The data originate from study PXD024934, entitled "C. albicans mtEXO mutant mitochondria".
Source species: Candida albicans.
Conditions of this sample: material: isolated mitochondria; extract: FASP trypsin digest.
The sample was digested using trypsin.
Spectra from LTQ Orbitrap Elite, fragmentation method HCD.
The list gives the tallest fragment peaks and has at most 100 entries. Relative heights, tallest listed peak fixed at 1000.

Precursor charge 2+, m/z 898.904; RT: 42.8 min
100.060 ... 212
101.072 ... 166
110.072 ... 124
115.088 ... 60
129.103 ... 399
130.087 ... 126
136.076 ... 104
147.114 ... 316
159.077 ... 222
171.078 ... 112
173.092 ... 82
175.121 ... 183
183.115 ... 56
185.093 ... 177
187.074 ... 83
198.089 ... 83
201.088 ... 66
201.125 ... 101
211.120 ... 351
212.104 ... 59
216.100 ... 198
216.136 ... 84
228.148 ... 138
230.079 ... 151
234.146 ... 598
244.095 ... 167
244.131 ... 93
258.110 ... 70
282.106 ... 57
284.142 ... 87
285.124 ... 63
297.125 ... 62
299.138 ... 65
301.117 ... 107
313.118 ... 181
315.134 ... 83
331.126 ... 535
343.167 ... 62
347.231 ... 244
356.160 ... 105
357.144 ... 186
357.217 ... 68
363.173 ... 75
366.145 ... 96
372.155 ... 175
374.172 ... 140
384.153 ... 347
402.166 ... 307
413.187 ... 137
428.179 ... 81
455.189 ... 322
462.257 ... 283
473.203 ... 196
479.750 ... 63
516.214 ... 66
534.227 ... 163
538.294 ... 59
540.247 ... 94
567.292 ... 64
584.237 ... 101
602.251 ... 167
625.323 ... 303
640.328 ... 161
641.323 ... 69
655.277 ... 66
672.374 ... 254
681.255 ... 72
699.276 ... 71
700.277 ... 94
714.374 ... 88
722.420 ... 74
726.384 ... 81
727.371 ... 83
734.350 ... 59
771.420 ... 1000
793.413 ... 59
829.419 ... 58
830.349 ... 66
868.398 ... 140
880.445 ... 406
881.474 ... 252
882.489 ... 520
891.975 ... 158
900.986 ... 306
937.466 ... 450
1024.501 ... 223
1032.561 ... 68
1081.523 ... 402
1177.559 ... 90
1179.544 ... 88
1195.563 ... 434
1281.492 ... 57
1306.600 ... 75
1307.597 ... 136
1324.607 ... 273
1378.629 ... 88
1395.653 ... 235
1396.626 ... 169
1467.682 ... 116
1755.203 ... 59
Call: TGGDAAENGSGPGTYDISK (very strong, 99%)
Mods: none
Formula: C73H113N21O32
Monoisotopic mass: 1795.7861 Da
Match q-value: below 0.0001
Protein match: Ftr2p (FTR2, A0A1D8PFV2)
Position in protein: 241-259
Organism: Candida albicans
Measured neutral mass: 1795.793 Da
Order taken from the database: T1-G2, P12-T14
Explained peaks: y1-H2O at 129.103, y1-NH3 at 130.087, immonium Y at 136.076, y1 at 147.114, b2 at 159.077, internal-AE-CO at 173.092, internal-IS-H2O at 183.115, internal-DA at 187.074, b3-H2O at 198.089, internal-AE at 201.088, internal-IS at 201.125, internal-GPG at 212.104, b3 at 216.100, y2-H2O at 216.136, internal-GGD at 230.079, y2 at 234.146, internal-EN at 244.095, internal-DAA at 258.110, internal-GSGP at 299.138, internal-ENG at 301.117, b4-H2O at 313.118, internal-AEN at 315.134, b4 at 331.126, y3 at 347.231, internal-AENG at 372.155, a5 at 374.172, b5-H2O at 384.153, b5 at 402.166, b6-H2O at 455.189, y4 at 462.257, b6 at 473.203, b7-H2O at 584.237, b7 at 602.251, y5 at 625.323, y8 at 880.445, y9 at 937.466, y10 at 1024.501, y11 at 1081.523, y12-H2O at 1177.559, y12 at 1195.563, y13-H2O at 1306.600, y13-NH3 at 1307.597, y13 at 1324.607, y14-NH3 at 1378.629, y14 at 1395.653